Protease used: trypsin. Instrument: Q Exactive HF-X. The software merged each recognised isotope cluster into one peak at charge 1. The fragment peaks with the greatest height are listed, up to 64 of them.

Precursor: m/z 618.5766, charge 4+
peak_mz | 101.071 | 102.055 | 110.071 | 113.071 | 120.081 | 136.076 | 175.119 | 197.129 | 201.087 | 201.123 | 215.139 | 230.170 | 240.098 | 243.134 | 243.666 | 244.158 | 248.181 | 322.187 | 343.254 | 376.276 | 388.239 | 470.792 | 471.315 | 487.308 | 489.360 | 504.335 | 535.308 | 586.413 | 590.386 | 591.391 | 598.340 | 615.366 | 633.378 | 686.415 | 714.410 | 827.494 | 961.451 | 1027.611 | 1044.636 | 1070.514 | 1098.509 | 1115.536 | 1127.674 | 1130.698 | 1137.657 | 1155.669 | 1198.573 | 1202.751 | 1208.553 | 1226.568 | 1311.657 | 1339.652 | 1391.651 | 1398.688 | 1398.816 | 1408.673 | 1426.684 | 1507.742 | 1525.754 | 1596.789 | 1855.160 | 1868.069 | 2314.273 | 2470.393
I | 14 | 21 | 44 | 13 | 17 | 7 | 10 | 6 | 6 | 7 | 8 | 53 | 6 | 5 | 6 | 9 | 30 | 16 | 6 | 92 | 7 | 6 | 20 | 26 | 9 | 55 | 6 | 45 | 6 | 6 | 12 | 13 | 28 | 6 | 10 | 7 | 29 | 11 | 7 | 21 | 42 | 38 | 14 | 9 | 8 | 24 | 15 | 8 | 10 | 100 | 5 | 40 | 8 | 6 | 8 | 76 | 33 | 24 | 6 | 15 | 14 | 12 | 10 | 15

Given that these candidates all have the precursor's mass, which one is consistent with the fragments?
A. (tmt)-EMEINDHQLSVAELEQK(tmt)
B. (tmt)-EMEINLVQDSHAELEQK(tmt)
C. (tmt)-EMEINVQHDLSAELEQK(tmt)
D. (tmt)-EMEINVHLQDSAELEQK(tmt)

A

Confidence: confident
Marked peaks:
376.276 → y(1)
504.335 → y(2)
633.378 → y(3)
961.451 → b(6)
1098.509 → b(7)
1226.568 → b(8)
1339.652 → b(9)
1426.684 → b(10)
1525.754 → b(11)
1596.789 → b(12)
487.308 → y(2)-NH3
244.158 → y(2)-NH3^2+
615.366 → y(3)-H2O
1208.553 → b(8)-H2O
1408.673 → b(10)-H2O
1507.742 → b(11)-H2O
1070.514 → a(7)
1198.573 → a(8)
1311.657 → a(9)
1398.688 → a(10)
201.087 → internal AE
201.123 → internal LS
215.139 → internal EI-CO
243.134 → internal EI
101.071 → imm Q
102.055 → imm E
110.071 → imm H
230.170 → whole tag